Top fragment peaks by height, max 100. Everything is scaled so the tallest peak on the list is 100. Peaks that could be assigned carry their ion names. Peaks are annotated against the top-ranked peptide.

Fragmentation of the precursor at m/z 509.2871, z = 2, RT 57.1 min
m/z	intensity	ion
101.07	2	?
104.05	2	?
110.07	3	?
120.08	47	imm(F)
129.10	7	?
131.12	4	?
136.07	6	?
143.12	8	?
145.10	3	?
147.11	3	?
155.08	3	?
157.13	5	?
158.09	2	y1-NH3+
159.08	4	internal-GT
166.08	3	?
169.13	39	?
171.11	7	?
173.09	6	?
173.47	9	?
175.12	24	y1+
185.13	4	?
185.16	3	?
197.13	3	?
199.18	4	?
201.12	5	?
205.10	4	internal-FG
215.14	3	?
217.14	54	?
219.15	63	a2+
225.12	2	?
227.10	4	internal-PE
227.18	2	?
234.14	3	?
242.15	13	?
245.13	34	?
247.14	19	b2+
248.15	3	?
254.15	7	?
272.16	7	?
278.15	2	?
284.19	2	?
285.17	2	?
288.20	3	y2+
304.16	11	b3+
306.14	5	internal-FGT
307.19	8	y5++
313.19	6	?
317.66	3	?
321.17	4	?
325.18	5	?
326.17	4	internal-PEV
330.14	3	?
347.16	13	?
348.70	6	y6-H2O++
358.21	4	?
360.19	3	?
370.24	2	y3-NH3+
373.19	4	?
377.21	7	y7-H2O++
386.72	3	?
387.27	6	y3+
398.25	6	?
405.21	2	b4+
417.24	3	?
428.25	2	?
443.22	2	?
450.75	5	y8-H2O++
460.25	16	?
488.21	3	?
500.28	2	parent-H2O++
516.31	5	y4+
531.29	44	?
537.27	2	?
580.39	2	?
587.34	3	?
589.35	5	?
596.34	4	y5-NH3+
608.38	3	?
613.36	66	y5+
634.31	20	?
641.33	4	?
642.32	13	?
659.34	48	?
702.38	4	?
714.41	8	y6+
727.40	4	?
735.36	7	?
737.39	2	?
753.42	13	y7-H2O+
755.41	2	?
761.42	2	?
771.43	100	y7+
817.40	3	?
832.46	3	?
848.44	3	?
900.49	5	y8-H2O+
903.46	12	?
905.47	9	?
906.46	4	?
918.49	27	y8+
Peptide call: VFGTPEVLR, probability 0.90
Formula: C47H76N12O13
Calculated mass: 1016.5655 Da
Precursor mass error: -5.7 ppm
Explained intensity: 46%
Bond coverage: 8 of 8
Species: Labeo rohita
Order not shown by the fragments: none
Likely co-fragmented peptide: LMIQALGDR [z=2] - b2+ = 245.13; y3+ = 347.16; b3+ = 358.21; y4+ = 460.25; y5+ = 531.29; y6+ = 659.34; y8+ = 903.46

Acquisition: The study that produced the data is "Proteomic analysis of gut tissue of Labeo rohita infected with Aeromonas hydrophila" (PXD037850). The sample material stems from Labeo rohita. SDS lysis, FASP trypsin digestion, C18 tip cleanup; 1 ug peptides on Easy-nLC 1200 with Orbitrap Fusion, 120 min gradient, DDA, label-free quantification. Experimental condition: material: intestine tissue; treatment: vehicle (PBS injection); time: 48 hours post infection. The proteins underwent trypsin digestion. Spectra were recorded on Orbitrap Fusion using HCD fragmentation.